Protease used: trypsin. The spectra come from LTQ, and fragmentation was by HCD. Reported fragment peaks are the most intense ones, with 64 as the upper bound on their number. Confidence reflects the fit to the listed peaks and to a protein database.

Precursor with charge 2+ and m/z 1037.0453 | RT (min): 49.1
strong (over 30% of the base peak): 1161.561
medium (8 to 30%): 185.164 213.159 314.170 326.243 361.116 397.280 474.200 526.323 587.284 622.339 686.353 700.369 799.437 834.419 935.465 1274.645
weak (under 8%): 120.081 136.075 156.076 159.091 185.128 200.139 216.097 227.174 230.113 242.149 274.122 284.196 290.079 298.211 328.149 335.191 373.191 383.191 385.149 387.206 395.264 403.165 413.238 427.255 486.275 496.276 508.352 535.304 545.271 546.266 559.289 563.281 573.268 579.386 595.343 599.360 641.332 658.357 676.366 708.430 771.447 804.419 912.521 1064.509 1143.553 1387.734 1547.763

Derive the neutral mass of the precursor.
The value is 2072.076 Da, the product of (m/z − 1.00728) and 2.

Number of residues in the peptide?
Peptide length = 19 residues.

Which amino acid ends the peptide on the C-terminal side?
Lysine, written K.

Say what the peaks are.
335.19: y3
535.30: y5
622.34: y6
834.42: y8
935.47: y9
1064.51: y10
1161.56: y11
1274.65: y12
1387.73: y13
1547.76: y14
213.16: b2
326.24: b3
397.28: b4
526.32: b5
686.35: b6
799.44: b7
912.52: b8
1143.55: y11-H2O
185.16: a2
658.36: a6
771.45: a7
185.13: int. LA
227.17: int. IL
274.12: int. C[Carbamidomethyl]I
290.08: int. EC[Carbamidomethyl]
298.21: int. ILA
314.17: int. LAE
328.15: int. PET
361.12: int. AEC[Carbamidomethyl]
387.21: int. C[Carbamidomethyl]IL
403.17: int. EC[Carbamidomethyl]I
427.26: int. ILAE
474.20: int. LAEC[Carbamidomethyl]

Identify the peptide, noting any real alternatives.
{"VILAEC[Carbamidomethyl]ILPETPDSSLSTK": 0.99}

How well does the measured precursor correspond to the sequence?
Theoretical m/z = 1037.0428, thus error = +2.4 ppm.

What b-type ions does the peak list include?
b2, b3, b4, b5, b6, b7 and b8.

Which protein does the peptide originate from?
Flavone 3'-O-methyltransferase 1 (OMT1, Q9FK25), residues 291 to 309 (shared; other genes: 1).